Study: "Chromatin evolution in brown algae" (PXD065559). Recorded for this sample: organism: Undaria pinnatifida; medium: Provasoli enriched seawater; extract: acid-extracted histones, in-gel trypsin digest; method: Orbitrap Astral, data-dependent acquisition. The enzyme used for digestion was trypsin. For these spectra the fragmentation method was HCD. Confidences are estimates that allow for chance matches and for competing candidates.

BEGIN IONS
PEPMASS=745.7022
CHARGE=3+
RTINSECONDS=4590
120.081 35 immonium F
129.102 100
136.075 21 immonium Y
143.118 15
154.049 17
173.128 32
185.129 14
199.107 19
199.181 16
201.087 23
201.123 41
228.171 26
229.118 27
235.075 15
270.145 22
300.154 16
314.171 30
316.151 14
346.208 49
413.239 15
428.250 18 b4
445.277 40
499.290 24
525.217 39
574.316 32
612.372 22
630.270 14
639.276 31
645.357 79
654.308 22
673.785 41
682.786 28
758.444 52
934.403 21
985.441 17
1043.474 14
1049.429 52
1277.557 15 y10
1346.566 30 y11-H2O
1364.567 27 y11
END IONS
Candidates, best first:
1) SNILLTTKSDYEEIFLDSF, probability 55%
2) something else, probability 45%
Measured neutral mass: 2234.085 Da